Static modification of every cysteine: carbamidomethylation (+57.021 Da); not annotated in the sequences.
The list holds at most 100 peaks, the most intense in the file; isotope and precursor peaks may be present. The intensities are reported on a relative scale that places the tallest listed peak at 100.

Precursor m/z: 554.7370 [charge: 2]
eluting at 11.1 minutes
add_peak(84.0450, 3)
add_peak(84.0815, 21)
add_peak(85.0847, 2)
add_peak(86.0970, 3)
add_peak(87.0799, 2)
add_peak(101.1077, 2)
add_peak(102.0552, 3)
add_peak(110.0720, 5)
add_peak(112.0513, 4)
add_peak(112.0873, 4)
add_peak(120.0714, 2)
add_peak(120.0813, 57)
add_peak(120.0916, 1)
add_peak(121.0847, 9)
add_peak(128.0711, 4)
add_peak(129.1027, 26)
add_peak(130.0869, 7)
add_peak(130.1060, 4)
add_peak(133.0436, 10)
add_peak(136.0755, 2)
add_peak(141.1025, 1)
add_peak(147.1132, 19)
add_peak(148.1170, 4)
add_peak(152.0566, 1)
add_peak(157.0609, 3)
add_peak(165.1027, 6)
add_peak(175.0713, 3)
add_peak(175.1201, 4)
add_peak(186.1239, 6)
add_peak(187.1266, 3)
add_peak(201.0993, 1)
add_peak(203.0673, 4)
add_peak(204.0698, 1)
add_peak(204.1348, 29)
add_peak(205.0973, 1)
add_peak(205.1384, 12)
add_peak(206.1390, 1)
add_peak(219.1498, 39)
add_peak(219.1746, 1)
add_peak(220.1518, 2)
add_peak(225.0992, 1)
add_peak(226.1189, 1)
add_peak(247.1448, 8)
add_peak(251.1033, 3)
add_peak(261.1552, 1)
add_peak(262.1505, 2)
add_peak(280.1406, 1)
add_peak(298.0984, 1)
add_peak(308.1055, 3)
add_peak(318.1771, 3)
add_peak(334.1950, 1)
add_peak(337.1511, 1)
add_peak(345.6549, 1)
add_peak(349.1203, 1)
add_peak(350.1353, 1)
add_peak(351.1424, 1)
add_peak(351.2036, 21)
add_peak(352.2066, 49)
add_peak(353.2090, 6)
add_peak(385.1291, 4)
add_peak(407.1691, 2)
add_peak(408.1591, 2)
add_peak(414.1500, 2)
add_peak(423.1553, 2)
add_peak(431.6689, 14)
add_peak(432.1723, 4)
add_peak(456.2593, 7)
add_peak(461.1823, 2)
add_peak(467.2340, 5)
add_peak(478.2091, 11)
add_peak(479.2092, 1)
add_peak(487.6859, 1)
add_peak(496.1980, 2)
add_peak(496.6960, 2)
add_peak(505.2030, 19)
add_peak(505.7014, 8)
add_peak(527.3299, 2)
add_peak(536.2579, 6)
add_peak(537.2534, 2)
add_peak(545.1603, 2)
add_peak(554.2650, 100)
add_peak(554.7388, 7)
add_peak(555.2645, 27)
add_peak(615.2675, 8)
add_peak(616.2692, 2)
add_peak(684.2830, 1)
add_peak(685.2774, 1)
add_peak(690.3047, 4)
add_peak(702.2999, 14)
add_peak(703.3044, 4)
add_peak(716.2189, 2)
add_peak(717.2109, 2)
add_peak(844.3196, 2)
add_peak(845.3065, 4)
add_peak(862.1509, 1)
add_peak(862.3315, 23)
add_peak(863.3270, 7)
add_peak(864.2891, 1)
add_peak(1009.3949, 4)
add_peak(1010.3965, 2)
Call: VFCSHCGNK (99%)
PTMs: only the fixed ones
Explained intensity: 50%
Bonds covered: 8 of 8
Protein match: RNA-binding protein NOB1 (NOB1, Q9ULX3)
Residues: 283-291
Species: Homo sapiens
Order not shown by the fragments: none
What each peak is: Imm-F (120.0813), a2 (219.1498), y1-18 (129.1027), y7 (862.3315), Imm-K-17 (84.0815), y1 (147.1132), y8(2+) (505.2030), y6 (702.2999), y7(2+) (431.6689), y4 (478.2091), Imm-C(cam) (133.0436), Imm-F iso1 (121.0847), b2 (247.1448), y5 (615.2675), y8(2+) iso1 (505.7014), precursor(2+) (554.7388), y1-17 (130.0869), Imm-H (110.0720), y8 (1009.3949), y1 iso1 (148.1170), y7-17 (845.3065), y1-18 iso1 (130.1060), y7(2+) iso1 (432.1723), y6 iso1 (703.3044), internal CSH (385.1291), y3 (318.1771), internal FC (308.1055), Imm-K (101.1077), a2 iso1 (220.1518), Imm-K-17 iso1 (85.0847), y7-18 (844.3196), y8 iso1 (1010.3965), y8-18(2+) (496.1980), internal CSHC (545.1603), y7-17(2+) (423.1553), y5 iso1 (616.2692), y4-17 (461.1823), y8-18(2+) iso1 (496.6960), internal HC (298.0984), y2 (261.1552), y4 iso1 (479.2092), internal SH (225.0992), y6-18 (684.2830), y6-17 (685.2774)

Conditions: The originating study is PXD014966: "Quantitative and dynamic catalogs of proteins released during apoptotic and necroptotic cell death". The specimen is from Homo sapiens. Proteolytic enzyme: trypsin. The experiment used HCD for fragmentation.